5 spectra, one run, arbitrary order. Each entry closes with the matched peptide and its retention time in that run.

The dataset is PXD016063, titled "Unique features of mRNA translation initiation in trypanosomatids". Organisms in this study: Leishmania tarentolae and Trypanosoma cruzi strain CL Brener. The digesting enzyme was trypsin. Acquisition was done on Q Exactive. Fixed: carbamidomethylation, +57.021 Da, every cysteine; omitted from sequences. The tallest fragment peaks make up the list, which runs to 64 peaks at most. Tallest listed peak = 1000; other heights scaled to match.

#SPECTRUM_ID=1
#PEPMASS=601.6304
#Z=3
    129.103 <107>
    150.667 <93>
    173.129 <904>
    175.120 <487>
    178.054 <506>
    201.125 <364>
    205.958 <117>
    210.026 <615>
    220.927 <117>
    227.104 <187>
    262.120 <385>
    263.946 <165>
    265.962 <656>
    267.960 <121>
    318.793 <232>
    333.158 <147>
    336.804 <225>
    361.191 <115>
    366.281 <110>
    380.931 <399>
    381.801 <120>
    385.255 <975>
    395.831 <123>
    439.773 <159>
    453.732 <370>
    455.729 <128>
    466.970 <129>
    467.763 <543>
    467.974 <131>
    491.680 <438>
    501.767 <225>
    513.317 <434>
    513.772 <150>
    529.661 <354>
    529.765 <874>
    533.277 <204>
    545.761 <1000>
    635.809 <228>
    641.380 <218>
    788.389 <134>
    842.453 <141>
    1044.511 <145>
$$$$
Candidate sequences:
* SIFNAPESDSNQQPLR	confident, 99%
Annotation: y1 (175.12), y3 (385.26), y4 (513.32), y5 (641.38), y7 (842.45), y9 (1044.51), y11^2+ (635.81), b2 (201.13), b5 (533.28), a2 (173.13), internal FNA (333.16)
Elution time: 90.7 minutes

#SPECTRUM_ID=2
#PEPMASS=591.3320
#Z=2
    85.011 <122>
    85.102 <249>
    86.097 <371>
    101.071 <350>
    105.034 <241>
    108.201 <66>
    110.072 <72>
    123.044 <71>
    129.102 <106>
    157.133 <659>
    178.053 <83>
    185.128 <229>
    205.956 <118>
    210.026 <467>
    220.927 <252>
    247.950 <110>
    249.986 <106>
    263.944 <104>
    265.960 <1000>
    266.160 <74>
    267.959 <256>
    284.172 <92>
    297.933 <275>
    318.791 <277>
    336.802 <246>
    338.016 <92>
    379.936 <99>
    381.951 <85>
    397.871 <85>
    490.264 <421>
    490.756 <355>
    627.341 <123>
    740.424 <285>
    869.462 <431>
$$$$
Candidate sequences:
* ALQELTEIHK	confident, 99%
Annotation: y2 (284.17), y5 (627.34), y6 (740.42), y7 (869.46), b2 (185.13), y1-H2O (129.10), y2-H2O (266.16), y8-H2O^2+ (490.26), y8-NH3^2+ (490.76), a2 (157.13), L/I immonium (86.10), Q immonium (101.07), H immonium (110.07)
Elution time: 66.7 minutes

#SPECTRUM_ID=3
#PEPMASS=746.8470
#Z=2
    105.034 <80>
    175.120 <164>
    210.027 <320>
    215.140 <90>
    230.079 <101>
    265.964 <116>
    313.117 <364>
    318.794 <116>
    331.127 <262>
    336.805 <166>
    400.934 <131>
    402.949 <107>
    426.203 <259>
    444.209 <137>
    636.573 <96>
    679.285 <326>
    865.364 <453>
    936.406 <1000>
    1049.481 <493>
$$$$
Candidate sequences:
* DNTLIAWGSNMDR	confident, 99%
Annotation: y1 (175.12), y6 (679.29), y7 (865.36), y8 (936.41), y9 (1049.48), b2 (230.08), b3 (331.13), b4 (444.21), b3-H2O (313.12), b4-H2O (426.20), internal TL (215.14)
Elution time: 118.7 minutes

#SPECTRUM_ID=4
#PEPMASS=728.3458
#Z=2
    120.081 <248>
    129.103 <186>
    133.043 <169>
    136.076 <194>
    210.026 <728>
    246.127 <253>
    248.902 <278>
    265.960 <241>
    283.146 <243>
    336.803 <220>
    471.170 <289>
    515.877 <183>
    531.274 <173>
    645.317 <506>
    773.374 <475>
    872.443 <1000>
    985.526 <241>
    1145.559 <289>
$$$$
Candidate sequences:
* FYCIVQNPCVR	confident, 99%
Annotation: y4 (531.27), y5 (645.32), y6 (773.37), y7 (872.44), y8 (985.53), y9 (1145.56), b3 (471.17), a2 (283.15), F immonium (120.08), C(cam) immonium (133.04), Y immonium (136.08)
Elution time: 94.0 minutes

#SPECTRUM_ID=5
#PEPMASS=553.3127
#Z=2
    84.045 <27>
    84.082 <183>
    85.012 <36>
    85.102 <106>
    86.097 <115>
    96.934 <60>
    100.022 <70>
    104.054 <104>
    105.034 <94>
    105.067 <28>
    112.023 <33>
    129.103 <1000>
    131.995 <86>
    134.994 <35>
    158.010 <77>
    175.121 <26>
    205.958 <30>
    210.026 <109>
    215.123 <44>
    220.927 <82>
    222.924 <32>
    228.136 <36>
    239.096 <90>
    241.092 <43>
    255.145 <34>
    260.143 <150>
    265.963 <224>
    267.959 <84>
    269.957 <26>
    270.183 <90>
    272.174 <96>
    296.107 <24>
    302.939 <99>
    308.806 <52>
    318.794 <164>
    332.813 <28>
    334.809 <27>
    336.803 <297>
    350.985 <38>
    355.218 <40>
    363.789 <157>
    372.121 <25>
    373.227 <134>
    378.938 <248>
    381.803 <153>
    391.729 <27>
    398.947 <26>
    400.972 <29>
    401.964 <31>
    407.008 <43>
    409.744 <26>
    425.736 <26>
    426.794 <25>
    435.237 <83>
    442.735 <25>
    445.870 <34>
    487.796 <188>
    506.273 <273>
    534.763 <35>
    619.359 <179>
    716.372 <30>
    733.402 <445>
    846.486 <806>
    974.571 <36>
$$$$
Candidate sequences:
* MKLNIAYPR	confident, 99%
Annotation: y1 (175.12), y2 (272.17), y3 (435.24), y4 (506.27), y5 (619.36), y6 (733.40), y7 (846.49), y8 (974.57), y8^2+ (487.80), b2 (260.14), b3 (373.23), y2-NH3 (255.15), y6-NH3 (716.37), b3-H2O (355.22), K-NH3 immonium (84.08), L/I immonium (86.10), M immonium (104.05)
Elution time: 79.6 minutes